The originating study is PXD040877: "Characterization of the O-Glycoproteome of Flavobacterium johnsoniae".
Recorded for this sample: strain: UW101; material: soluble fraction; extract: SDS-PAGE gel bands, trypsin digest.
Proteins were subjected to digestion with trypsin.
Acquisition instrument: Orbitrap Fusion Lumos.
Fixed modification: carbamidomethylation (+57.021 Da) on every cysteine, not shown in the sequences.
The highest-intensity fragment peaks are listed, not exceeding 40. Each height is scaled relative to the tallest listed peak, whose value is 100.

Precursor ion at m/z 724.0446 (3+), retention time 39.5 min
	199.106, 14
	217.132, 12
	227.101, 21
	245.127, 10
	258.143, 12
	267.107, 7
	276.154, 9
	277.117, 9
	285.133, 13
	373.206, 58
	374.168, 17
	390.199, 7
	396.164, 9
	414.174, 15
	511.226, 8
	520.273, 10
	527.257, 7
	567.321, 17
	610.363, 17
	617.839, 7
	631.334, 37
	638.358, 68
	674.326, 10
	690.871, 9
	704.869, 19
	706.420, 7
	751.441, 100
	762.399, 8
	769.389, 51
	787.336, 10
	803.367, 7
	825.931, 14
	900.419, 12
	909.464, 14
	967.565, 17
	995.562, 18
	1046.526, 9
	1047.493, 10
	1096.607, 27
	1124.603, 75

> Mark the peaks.
276.15 y2 | 373.21 y3 | 520.27 y4 | 762.40 y6 | 909.46 y7 | 1046.53 y8 | 567.32 b5 | 638.36 b6 | 751.44 b7 | 995.56 b9 | 1124.60 b10 | 631.33 b11++ | 704.87 b12++ | 769.39 b13++ | 825.93 b14++ | 258.14 y2-H2O | 610.36 a6 | 967.57 a9 | 1096.61 a10 | 199.11 internal PE-CO | 217.13 internal PF-CO | 227.10 internal PE | 245.13 internal PF | 267.11 internal EH | 277.12 internal FE | 285.13 internal HF | 374.17 internal PFE | 390.20 internal FEL | 396.16 internal FEH-H2O | 414.17 internal FEH | 511.23 internal PFEH | 527.26 internal HFEL | 787.34 internal PFEHFE

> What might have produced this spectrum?
RPEALALPFEHFELFPEK
Confidence in the match: 99%
Other possibilities: none close

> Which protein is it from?
Acyl-ACP thioesterase (Fjoh_3454, A5FE97), residues 124 to 141.

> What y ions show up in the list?
y2, y3, y4, y6, y7 and y8.

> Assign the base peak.
m/z 751.441 is due to b7, that is, the first 7 residues (RPEALAL), charge 1+.